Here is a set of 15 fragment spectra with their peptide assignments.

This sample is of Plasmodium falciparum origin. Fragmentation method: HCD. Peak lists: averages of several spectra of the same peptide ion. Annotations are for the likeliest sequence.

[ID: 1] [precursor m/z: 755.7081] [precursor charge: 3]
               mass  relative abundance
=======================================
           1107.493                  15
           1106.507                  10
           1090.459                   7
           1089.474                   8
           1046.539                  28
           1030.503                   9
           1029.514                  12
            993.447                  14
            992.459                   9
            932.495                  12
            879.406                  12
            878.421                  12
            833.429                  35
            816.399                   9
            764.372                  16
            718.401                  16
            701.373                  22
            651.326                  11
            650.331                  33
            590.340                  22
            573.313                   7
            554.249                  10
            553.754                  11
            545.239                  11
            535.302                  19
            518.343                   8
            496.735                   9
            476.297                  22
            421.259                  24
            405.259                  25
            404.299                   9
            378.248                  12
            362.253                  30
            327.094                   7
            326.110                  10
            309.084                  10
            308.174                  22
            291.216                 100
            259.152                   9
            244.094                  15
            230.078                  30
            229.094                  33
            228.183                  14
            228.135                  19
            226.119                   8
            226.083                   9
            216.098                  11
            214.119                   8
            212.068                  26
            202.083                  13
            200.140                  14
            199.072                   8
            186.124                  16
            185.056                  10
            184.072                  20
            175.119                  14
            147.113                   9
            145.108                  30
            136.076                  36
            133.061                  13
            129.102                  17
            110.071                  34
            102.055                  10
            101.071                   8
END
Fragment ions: 291.216 [y1 +K(itraq4)]; 362.253 [y2 +A]; 476.297 [y3 +N]; 590.340 [y4 +N]; 718.401 [y5 +Q]; 833.429 [y6 +D]; 932.495 [y7 +V]; 1046.539 [y8 +N]; 308.174 [b1 +(itraq4)-Y]; 421.259 [b2 +I]; 535.302 [b3 +N]; 650.331 [b4 +D]; 764.372 [b5 +N]; 878.421 [b6 +N]; 992.459 [b7 +N]; 1106.507 [b8 +N]; 573.313 [y4-NH3]; 701.373 [y5-NH3]; 816.399 [y6-NH3]; 1029.514 [y8-NH3]; 1089.474 [b8-NH3]; 186.124 [int. NV-CO]; 200.140 [int. IN-CO]; 202.083 [int. ND-CO]; 214.119 [int. NV]; 216.098 [int. DQ-CO]; 228.135 [int. IN]; 229.094 [int. NN]; 230.078 [int. ND]; 244.094 [int. DQ]; 101.071 [imm(Q)]; 136.076 [imm(Y)]; 145.108 [cleaved tag]; 651.326 [b4 isotope]; 1030.503 [y8-NH3 isotope]; 1090.459 [b8-NH3 isotope]
Peptide: (itraq4)-YINDNNNNINVDQNNAK(itraq4) (confidence 0.99)
Calculated monoisotopic mass: 2264.1025 Da; Intensity explained: 67%

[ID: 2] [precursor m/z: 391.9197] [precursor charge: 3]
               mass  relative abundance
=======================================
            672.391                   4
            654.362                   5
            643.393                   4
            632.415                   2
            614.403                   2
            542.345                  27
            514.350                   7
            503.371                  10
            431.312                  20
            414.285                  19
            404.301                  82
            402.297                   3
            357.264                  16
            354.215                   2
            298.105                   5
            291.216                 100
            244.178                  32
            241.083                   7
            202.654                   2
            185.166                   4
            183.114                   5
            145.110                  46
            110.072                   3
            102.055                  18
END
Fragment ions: 291.216 [y1 +K(itraq4)]; 404.301 [y2 +I]; 202.654 [y2^2]; 503.371 [y3 +V]; 632.415 [y4 +E]; 244.178 [b1 +(itraq4)-V]; 357.264 [b2 +I]; 414.285 [b3 +G]; 542.345 [b4 +Q]; 614.403 [y4-H2O]; 654.362 [b5-NH3]; 514.350 [a4]; 102.055 [imm(E)]; 145.110 [cleaved tag]
Peptide: (itraq4)-VIGQEVIK(itraq4) (confidence 0.99)
Calculated monoisotopic mass: 1172.7372 Da; Intensity explained: 86%

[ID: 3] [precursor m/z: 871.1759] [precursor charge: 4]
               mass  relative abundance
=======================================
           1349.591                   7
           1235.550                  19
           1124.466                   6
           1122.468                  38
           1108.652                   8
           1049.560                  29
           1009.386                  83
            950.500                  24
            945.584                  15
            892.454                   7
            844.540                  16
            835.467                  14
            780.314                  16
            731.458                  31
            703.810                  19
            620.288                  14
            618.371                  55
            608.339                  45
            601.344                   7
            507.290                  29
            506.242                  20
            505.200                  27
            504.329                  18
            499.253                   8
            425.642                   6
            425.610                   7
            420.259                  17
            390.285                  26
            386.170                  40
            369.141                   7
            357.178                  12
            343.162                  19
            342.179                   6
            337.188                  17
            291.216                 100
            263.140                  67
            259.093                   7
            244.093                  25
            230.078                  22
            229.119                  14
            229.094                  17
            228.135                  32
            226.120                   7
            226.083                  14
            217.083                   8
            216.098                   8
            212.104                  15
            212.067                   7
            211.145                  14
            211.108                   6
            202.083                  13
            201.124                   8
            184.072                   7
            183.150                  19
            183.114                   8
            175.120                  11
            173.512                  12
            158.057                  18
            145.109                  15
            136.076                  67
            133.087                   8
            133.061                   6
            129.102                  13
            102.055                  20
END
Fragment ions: 291.216 [y1 +K(itraq4)]; 390.285 [y2 +V]; 504.329 [y3 +N]; 618.371 [y4 +N]; 731.458 [y5 +L]; 844.540 [y6 +L]; 945.584 [y7 +T]; 1108.652 [y8 +Y]; 506.242 [b3 +(itraq4)-TME]; 620.288 [b4 +N]; 780.314 [b5 +C(cam)]; 1009.386 [b7 +ND]; 1122.468 [b8 +I]; 1235.550 [b9 +L]; 1349.591 [b10 +N]; 601.344 [y4-NH3]; 183.150 [int. PI-CO]; 201.124 [int. DI-CO]; 202.083 [int. ND-CO]; 211.145 [int. PI]; 216.098 [int. EN-CO]; 226.083 [int. EN-H2O]; 228.135 [int. LN]; 229.094 [int. NN]; 229.119 [int. DI]; 230.078 [int. ND]; 244.093 [int. EN]; 342.179 [int. LNN]; 343.162 [int. NDI]; 357.178 [int. INE]; 102.055 [imm(E)]; 136.076 [imm(Y)]; 145.109 [cleaved tag]
Peptide: (itraq4)-TMENC(cam)NDILNGPIINEGDNDYTLLNNVK(itraq4) (confidence 0.99)
Calculated monoisotopic mass: 3480.6745 Da; Intensity explained: 61%

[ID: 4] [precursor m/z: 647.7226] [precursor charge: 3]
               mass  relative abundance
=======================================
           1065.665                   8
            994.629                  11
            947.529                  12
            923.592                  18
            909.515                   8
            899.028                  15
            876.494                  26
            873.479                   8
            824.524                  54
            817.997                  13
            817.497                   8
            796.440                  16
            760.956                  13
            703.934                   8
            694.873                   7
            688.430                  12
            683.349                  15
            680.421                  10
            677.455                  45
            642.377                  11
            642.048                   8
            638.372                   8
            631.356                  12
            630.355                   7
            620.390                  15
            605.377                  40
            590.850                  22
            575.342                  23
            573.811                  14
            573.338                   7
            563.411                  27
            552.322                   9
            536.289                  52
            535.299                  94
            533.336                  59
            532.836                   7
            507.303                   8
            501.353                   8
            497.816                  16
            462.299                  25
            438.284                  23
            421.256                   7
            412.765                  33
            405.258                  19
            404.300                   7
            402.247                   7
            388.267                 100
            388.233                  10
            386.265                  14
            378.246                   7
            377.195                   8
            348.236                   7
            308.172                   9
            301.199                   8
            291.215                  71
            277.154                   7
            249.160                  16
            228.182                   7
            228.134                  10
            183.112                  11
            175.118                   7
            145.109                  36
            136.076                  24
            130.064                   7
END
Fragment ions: 291.215 [y1 +K(itraq4)]; 563.411 [y2 +K(itraq4)]; 677.455 [y3 +N]; 824.524 [y4 +F]; 412.765 [y4^2]; 923.592 [y5 +V]; 462.299 [y5^2]; 994.629 [y6 +A]; 497.816 [y6^2]; 1065.665 [y7 +A]; 533.336 [y7^2]; 590.850 [y8^2 +D]; 703.934 [y10^2 +II]; 760.956 [y11^2 +N]; 817.497 [y12^2 +I]; 308.172 [b1 +(itraq4)-Y]; 421.256 [b2 +I]; 535.299 [b3 +N]; 876.494 [b6 +IID]; 947.529 [b7 +A]; 631.356 [b4-NH3]; 507.303 [a3]; 642.048 [parent-NH3^3]; 228.134 [int. IN]; 136.076 [imm(Y)]; 145.109 [cleaved tag]; 642.377 [parent-NH3^3 isotope]; 817.997 [y12^2 isotope]
Peptide: (itraq4)-YINIIDAAVFNK(itraq4)K(itraq4) (confidence 0.99)
Calculated monoisotopic mass: 1940.1461 Da; Intensity explained: 56%

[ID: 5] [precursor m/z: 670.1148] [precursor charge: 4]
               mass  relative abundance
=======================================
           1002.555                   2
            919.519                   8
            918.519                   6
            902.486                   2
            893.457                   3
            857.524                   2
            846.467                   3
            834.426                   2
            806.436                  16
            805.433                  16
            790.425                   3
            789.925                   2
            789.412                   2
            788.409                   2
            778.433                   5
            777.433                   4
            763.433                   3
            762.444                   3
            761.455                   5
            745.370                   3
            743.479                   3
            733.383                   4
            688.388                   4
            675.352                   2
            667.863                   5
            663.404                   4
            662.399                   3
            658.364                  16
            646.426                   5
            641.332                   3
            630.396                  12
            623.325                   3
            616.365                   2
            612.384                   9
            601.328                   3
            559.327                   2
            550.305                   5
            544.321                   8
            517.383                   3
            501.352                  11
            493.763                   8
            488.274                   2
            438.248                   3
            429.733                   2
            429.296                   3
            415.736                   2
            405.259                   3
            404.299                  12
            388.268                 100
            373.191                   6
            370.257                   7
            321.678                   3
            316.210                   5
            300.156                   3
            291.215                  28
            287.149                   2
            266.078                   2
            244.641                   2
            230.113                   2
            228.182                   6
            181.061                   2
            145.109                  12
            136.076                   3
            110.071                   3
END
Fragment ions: 291.215 [y1 +K(itraq4)]; 404.299 [y2 +I]; 517.383 [y3 +I]; 646.426 [y4 +E]; 761.455 [y5 +D]; 667.863 [y10^2]; 733.383 [y11^2 +M]; 789.925 [y12^2 +I]; 846.467 [y13^2 +L]; 745.370 [b6]; 373.191 [b6^2]; 429.733 [b7^2 +L]; 493.763 [b8^2 +Q]; 550.305 [b9^2 +L]; 300.156 [b4-H2O^2]; 893.457 [b15-H2O^2]; 488.274 [a3]; 230.113 [int. TAG]; 110.071 [imm(H)]; 136.076 [imm(Y)]; 145.109 [cleaved tag]; 790.425 [y12^2 isotope]
Peptide: (itraq4)-YAHTAGLQLIMHADHLDEIIK(itraq4) (confidence 0.99)
Calculated monoisotopic mass: 2676.4301 Da; Intensity explained: 29%

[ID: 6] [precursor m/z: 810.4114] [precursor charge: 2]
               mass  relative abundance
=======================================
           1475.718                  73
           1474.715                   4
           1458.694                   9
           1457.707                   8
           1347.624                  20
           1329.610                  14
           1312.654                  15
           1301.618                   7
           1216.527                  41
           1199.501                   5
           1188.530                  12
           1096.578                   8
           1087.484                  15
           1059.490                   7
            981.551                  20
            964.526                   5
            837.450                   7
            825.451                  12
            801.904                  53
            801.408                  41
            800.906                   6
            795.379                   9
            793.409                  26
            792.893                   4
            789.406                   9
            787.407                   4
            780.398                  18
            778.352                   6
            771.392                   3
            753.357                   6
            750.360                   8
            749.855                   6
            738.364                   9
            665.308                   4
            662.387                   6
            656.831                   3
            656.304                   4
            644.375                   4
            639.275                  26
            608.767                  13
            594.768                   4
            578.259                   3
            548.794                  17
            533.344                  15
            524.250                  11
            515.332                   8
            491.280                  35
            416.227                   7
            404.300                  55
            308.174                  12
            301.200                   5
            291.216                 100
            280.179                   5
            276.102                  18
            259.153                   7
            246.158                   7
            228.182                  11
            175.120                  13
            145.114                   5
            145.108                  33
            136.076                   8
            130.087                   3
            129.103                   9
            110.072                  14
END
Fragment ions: 291.216 [y1 +K(itraq4)]; 404.300 [y2 +I]; 533.344 [y3 +E]; 662.387 [y4 +E]; 825.451 [y5 +Y]; 981.551 [y6 +R]; 491.280 [y6^2]; 1096.578 [y7 +D]; 548.794 [y7^2]; 1312.654 [y9 +SE]; 656.831 [y9^2]; 308.174 [b1 +(itraq4)-Y]; 524.250 [b3 +SE]; 639.275 [b4 +D]; 795.379 [b5 +R]; 1087.484 [b7 +YE]; 1216.527 [b8 +E]; 608.767 [b8^2]; 1329.610 [b9 +I]; 665.308 [b9^2]; 515.332 [y3-H2O]; 644.375 [y4-H2O]; 964.526 [y6-NH3]; 778.352 [b5-NH3]; 1199.501 [b8-NH3]; 656.304 [b9-H2O^2]; 280.179 [a1]; 1059.490 [a7]; 1188.530 [a8]; 1301.618 [a9]; 801.408 [parent-H2O^2]; 801.904 [parent-NH3^2]; 578.259 [int. RYEE]; 136.076 [imm(Y)]; 145.108 [cleaved tag]
Peptide: (itraq4)-YSEDRYEEIK(itraq4) (confidence 0.99)
Calculated monoisotopic mass: 1618.8082 Da; Intensity explained: 66%

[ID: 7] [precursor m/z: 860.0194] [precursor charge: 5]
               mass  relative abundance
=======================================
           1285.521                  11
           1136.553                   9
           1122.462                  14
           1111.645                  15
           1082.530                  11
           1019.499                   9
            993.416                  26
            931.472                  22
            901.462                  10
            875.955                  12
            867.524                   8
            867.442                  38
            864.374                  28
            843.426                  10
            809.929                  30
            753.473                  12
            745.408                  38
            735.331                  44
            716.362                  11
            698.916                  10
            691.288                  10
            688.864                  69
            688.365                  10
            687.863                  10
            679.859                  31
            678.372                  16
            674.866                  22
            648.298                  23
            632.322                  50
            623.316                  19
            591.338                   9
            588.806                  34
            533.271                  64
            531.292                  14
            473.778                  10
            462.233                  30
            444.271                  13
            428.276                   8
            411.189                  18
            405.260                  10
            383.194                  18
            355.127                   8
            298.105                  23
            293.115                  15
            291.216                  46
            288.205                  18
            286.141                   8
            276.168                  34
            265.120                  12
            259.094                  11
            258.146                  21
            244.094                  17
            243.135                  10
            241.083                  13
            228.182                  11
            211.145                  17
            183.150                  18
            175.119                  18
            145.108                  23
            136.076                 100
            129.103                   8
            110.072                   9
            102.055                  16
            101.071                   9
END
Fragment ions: 175.119 [y1 +R]; 276.168 [y2 +T]; 462.233 [y4 +GE]; 533.271 [y5 +A]; 648.298 [y6 +D]; 735.331 [y7 +S]; 864.374 [y8 +E]; 993.416 [y9 +E]; 1122.462 [y10 +E]; 1285.521 [y11 +Y]; 1019.499 [y17^2]; 1136.553 [y19^2 +SF]; 473.778 [b6^2]; 531.292 [b7^2 +D]; 588.806 [b8^2 +D]; 632.322 [b9^2 +S]; 688.864 [b10^2 +L]; 745.408 [b11^2 +L]; 809.929 [b12^2 +E]; 867.442 [b13^2 +D]; 931.472 [b14^2 +Q]; 901.462 [b20^3]; 623.316 [b9-H2O^2]; 679.859 [b10-H2O^2]; 183.150 [int. PI-CO]; 211.145 [int. PI]; 241.083 [int. EE-H2O]; 243.135 [int. LE]; 244.094 [int. DQ]; 259.094 [int. EE]; 265.120 [int. YE-CO]; 293.115 [int. YE]; 444.271 [int. GNK(itraq4)]; 591.338 [int. FGNK(itraq4)]; 101.071 [imm(Q)]; 102.055 [imm(E)]; 136.076 [imm(Y)]; 145.108 [cleaved tag]
Peptide: (itraq4)-VTDVK(itraq4)DDDSLLEDQYSFGNK(itraq4)PIVYEEESDAGETR (confidence 0.99)
Calculated monoisotopic mass: 4295.0607 Da; Intensity explained: 72%

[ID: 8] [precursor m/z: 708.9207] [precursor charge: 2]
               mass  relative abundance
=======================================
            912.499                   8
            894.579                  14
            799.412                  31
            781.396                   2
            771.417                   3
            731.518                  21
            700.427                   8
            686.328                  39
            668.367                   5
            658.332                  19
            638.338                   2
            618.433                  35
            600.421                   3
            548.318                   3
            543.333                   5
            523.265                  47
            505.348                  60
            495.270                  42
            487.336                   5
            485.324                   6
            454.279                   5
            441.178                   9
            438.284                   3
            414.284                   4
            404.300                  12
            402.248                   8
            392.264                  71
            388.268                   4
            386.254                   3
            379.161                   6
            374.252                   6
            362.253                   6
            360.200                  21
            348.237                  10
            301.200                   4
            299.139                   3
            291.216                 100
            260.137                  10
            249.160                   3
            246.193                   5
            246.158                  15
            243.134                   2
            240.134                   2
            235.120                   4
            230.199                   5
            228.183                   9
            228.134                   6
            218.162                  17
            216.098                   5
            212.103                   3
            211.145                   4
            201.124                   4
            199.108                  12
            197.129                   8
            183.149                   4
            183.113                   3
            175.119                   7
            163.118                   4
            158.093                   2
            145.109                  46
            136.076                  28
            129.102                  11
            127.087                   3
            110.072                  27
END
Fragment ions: 291.216 [y1 +K(itraq4)]; 392.264 [y2 +T]; 505.348 [y3 +L]; 618.433 [y4 +I]; 731.518 [y5 +L]; 894.579 [y6 +Y]; 246.158 [b1 +(itraq4)-T]; 360.200 [b2 +N]; 523.265 [b3 +Y]; 686.328 [b4 +Y]; 799.412 [b5 +L]; 912.499 [b6 +I]; 374.252 [y2-H2O]; 487.336 [y3-H2O]; 600.421 [y4-H2O]; 781.396 [b5-H2O]; 218.162 [a1]; 495.270 [a3]; 658.332 [a4]; 771.417 [a5]; 441.178 [int. NYY]; 136.076 [imm(Y)]; 145.109 [cleaved tag]
Peptide: (itraq4)-TNYYLILTK(itraq4) (confidence 0.99)
Calculated monoisotopic mass: 1415.8268 Da; Intensity explained: 73%

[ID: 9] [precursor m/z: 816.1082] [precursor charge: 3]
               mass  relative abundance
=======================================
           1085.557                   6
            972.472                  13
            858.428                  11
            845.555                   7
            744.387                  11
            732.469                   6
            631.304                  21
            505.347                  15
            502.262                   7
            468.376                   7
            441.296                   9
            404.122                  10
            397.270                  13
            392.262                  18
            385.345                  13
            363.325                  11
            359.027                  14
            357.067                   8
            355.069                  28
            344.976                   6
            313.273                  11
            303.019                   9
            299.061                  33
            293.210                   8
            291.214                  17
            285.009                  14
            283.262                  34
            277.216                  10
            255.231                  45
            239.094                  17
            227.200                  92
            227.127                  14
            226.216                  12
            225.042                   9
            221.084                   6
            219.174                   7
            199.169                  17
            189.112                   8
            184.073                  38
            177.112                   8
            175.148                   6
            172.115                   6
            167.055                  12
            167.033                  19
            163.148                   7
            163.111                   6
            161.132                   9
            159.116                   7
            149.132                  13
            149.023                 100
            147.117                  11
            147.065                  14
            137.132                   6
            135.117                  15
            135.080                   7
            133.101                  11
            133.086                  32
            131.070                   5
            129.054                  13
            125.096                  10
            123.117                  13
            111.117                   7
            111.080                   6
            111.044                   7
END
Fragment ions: 291.214 [y1 +K(itraq4)]; 392.262 [y2 +T]; 505.347 [y3 +L]; 732.469 [y5 +NL]; 845.555 [y6 +L]; 502.262 [b3 +(itraq4)-VEE]; 631.304 [b4 +E]; 744.387 [b5 +L]; 858.428 [b6 +N]; 972.472 [b7 +N]; 1085.557 [b8 +I]
Peptide: (itraq4)-VEEELNNIC(cam)QDILNLLTK(itraq4) (confidence 0.90)
Calculated monoisotopic mass: 2445.3029 Da; Intensity explained: 13%

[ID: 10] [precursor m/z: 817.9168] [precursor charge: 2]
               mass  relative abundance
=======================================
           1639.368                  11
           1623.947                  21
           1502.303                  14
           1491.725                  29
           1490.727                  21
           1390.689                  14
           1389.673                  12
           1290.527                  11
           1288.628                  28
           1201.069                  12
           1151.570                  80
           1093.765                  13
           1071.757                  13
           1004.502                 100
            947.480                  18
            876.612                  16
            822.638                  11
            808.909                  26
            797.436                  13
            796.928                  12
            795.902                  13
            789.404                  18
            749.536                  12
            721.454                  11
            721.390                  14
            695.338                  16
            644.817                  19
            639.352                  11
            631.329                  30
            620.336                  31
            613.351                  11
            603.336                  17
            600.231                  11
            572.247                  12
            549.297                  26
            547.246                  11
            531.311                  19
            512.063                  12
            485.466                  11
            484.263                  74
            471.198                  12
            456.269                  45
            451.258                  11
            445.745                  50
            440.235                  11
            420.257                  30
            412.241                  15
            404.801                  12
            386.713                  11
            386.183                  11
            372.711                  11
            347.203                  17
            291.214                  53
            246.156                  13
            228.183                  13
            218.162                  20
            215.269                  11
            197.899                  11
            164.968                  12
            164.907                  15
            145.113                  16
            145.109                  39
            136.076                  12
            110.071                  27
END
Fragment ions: 291.214 [y1 +K(itraq4)]; 420.257 [y2 +E]; 549.297 [y3 +E]; 620.336 [y4 +A]; 721.390 [y5 +T]; 947.480 [y7 +EP]; 1004.502 [y8 +G]; 1151.570 [y9 +F]; 1288.628 [y10 +H]; 644.817 [y10^2]; 1389.673 [y11 +T]; 695.338 [y11^2]; 246.156 [b1 +(itraq4)-T]; 347.203 [b2 +T]; 484.263 [b3 +H]; 631.329 [b4 +F]; 218.162 [a1]; 456.269 [a3]; 603.336 [a4]; 808.909 [parent-H2O^2]; 386.183 [int. THF]; 471.198 [int. HFGE]; 110.071 [imm(H)]; 145.109 [cleaved tag]; 1390.689 [y11 isotope]
Peptide: (itraq4)-TTHFGEPTAEEK(itraq4) (confidence 0.95)
Calculated monoisotopic mass: 1633.8191 Da; Intensity explained: 58%

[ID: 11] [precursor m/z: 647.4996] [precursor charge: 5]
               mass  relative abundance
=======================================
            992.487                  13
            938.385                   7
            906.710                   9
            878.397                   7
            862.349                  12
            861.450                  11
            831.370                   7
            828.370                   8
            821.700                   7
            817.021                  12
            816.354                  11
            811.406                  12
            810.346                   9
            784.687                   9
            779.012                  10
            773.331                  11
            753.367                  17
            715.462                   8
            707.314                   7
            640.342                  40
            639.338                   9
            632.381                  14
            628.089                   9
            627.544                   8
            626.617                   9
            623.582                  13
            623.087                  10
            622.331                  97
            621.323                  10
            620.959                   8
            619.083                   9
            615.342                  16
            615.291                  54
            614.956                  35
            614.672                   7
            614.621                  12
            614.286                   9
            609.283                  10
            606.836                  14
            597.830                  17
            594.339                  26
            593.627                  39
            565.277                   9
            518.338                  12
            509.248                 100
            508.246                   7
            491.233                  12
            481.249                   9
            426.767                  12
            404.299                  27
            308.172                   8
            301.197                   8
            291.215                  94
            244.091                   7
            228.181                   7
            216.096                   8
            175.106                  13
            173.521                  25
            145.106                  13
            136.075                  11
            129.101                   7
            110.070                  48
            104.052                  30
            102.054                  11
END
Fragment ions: 291.215 [y1 +K(itraq4)]; 404.299 [y2 +I]; 518.338 [y3 +N]; 632.381 [y4 +N]; 861.450 [y6 +ND]; 992.487 [y7 +M]; 565.277 [y8^2 +H]; 784.687 [y19^3]; 308.172 [b1 +(itraq4)-Y]; 509.248 [b3 +SN]; 622.331 [b4 +I]; 753.367 [b5 +M]; 828.370 [y13-NH3^2]; 491.233 [b3-H2O]; 481.249 [a3]; 594.339 [a4]; 216.096 [int. NT]; 244.091 [int. EN]; 102.054 [imm(E)]; 104.052 [imm(M)]; 110.070 [imm(H)]; 136.075 [imm(Y)]; 145.106 [cleaved tag]
Peptide: (itraq4)-YSNIMENTNNHVNNNSNHMNDNNIK(itraq4) (confidence 0.99)
Calculated monoisotopic mass: 3232.4618 Da; Intensity explained: 52%

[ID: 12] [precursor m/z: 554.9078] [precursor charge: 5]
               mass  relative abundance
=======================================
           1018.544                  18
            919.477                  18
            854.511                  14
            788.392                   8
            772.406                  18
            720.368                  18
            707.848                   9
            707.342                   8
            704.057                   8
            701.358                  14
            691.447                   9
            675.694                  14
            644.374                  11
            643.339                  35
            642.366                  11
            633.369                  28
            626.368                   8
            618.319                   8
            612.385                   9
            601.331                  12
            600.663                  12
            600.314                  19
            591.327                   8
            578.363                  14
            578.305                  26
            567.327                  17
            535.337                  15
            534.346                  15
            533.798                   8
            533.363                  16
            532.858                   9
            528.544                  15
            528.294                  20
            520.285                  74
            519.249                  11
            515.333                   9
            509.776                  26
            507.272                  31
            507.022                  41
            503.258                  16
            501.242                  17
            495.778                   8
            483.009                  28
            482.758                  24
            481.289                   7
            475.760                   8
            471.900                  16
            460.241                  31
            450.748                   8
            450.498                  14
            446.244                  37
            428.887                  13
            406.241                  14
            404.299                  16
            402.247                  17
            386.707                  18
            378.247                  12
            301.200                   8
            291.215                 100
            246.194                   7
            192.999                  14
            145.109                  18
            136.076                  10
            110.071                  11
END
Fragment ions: 291.215 [y1 +K(itraq4)]; 406.241 [y2 +D]; 520.285 [y3 +N]; 633.369 [y4 +I]; 772.406 [b5]; 386.707 [b5^2]; 919.477 [b6 +F]; 460.241 [b6^2]; 1018.544 [b7 +V]; 509.776 [b7^2]; 578.305 [b8^2 +H]; 428.887 [b9^3 +E]; 707.342 [b10^2 +E]; 471.900 [b10^3]; 643.339 [b13^3 +LK(itraq4)E]; 675.694 [b14^3 +P]; 503.258 [y3-NH3]; 402.247 [int. K(itraq4)E]; 515.333 [int. ELK(itraq4)]; 612.385 [int. LK(itraq4)EP]; 644.374 [int. EELK(itraq4)]; 110.071 [imm(H)]; 145.109 [cleaved tag]; 707.848 [b10^2 isotope]
Peptide: (itraq4)-VREENFVHEELK(itraq4)EPLINDK(itraq4) (confidence 0.99)
Calculated monoisotopic mass: 2769.5027 Da; Intensity explained: 49%

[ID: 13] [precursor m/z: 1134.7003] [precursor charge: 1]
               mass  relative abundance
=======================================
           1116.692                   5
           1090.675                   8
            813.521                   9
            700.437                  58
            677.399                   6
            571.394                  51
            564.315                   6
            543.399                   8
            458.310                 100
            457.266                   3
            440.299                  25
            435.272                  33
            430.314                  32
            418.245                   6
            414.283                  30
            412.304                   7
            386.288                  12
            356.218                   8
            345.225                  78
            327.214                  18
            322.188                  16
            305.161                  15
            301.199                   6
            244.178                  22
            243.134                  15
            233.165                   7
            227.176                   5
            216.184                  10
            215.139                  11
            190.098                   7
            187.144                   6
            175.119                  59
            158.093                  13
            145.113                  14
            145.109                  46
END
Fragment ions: 175.119 [y1 +R]; 322.188 [y2 +F]; 435.272 [y3 +L]; 564.315 [y4 +E]; 677.399 [y5 +L]; 244.178 [b1 +(itraq4)-V]; 345.225 [b2 +T]; 458.310 [b3 +I]; 571.394 [b4 +L]; 700.437 [b5 +E]; 813.521 [b6 +L]; 216.184 [a1]; 430.314 [a3]; 543.399 [a4]; 1116.692 [parent-H2O]; 187.144 [int. TI-CO]; 215.139 [int. TI]; 227.176 [int. IL]; 243.134 [int. LE]; 356.218 [int. ILE]; 457.266 [int. TILE]; 145.109 [cleaved tag]
Peptide: (itraq4)-VTILELFR (confidence 0.99)
Calculated monoisotopic mass: 1133.6930 Da; Intensity explained: 78%

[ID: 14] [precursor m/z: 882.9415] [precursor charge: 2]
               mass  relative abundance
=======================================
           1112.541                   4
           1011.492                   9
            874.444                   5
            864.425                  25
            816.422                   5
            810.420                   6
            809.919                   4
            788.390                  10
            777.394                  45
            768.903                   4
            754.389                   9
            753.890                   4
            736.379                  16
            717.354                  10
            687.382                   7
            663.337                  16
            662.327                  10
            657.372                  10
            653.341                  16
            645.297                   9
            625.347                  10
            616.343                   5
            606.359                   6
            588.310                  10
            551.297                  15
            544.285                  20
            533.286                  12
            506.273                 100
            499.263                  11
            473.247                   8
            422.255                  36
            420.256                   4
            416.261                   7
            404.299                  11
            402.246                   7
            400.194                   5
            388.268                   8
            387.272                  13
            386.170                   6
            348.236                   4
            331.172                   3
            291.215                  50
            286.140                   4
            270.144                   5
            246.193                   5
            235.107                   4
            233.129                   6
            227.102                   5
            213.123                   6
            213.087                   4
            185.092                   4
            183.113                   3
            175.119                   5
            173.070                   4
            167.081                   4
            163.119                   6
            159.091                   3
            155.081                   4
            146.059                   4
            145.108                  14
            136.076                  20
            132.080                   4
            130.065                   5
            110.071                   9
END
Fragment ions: 291.215 [y1 +K(itraq4)]; 422.255 [y2 +M]; 551.297 [y3 +E]; 777.394 [y5 +PE]; 864.425 [y6 +S]; 1011.492 [y7 +F]; 1112.541 [y8 +T]; 506.273 [b3 +(itraq4)-VFD]; 653.341 [b4 +F]; 754.389 [b5 +T]; 533.286 [y3-H2O]; 662.327 [y4-H2O]; 736.379 [b5-H2O]; 625.347 [a4]; 167.081 [int. SP-H2O]; 185.092 [int. SP]; 227.102 [int. PE]; 235.107 [int. FS]; 145.108 [cleaved tag]
Peptide: (itraq4)-VFDFTFSPEEMK(itraq4) (confidence 0.99)
Calculated monoisotopic mass: 1763.8684 Da; Intensity explained: 55%

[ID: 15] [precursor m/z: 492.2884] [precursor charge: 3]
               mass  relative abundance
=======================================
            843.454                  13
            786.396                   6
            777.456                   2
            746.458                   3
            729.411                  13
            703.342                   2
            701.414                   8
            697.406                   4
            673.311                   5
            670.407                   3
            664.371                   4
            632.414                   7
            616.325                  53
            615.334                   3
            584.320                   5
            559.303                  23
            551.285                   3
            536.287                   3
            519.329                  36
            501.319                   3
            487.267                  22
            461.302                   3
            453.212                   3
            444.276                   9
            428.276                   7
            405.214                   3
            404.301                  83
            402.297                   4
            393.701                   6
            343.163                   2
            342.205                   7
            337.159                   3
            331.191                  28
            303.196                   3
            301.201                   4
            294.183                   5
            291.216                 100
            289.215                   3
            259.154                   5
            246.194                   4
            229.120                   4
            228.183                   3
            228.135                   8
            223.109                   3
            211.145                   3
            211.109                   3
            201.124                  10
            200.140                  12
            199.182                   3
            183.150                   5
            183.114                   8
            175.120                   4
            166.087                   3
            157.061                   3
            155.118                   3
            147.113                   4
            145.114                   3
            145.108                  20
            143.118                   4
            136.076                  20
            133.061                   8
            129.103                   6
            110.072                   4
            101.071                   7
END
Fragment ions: 291.216 [y1 +K(itraq4)]; 404.301 [y2 +I]; 519.329 [y3 +D]; 632.414 [y4 +L]; 746.458 [y5 +N]; 331.191 [b1 +(itraq4)-W]; 444.276 [b2 +I]; 559.303 [b3 +D]; 616.325 [b4 +G]; 729.411 [b5 +I]; 843.454 [b6 +N]; 501.319 [y3-H2O]; 303.196 [a1]; 701.414 [a5]; 200.140 [int. IN-CO]; 201.124 [int. ID-CO]; 228.135 [int. IN]; 229.120 [int. ID]; 342.205 [int. LDI]; 343.163 [int. NLD]; 145.108 [cleaved tag]
Peptide: (itraq4)-WIDGINLDIK(itraq4) (confidence 0.99)
Calculated monoisotopic mass: 1473.8435 Da; Intensity explained: 68%